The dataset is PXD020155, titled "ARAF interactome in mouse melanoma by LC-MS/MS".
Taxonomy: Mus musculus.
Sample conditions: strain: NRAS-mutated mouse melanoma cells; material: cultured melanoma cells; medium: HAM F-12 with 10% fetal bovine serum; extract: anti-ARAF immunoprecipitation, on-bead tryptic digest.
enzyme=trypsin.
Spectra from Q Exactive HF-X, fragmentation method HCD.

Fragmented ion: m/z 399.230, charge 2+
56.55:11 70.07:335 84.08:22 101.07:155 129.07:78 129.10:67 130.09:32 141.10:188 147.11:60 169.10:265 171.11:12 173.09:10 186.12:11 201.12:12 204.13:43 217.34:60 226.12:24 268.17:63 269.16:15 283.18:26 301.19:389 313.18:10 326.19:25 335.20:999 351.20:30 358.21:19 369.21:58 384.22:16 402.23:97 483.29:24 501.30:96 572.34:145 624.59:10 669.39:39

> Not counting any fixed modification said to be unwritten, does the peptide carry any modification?
Modifications to report: none.

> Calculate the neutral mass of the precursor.
The neutral mass is 796.445 Da, from (m/z − 1.00728) × 2.

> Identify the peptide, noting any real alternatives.
GAPAVTPGK
Reliability: high, 99%

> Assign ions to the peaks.
147.11 [y1]; 204.13 [y2]; 301.19 [y3]; 402.23 [y4]; 501.30 [y5]; 572.34 [y6]; 669.39 [y7]; 335.20 [y7^2]; 129.07 [b2]; 226.12 [b3]; 129.10 [y1-H2O]; 130.09 [y1-NH3]; 186.12 [y2-H2O]; 283.18 [y3-H2O]; 384.22 [y4-H2O]; 483.29 [y5-H2O]; 326.19 [y7-H2O^2]; 101.07 [a2]; 141.10 [internal AP-CO]; 169.10 [internal AP]; 171.11 [internal AV]; 201.12 [internal VT]; 268.17 [internal PAV]; 369.21 [internal PAVT]; 70.07 [imm. P]; 84.08 [imm. K-NH3]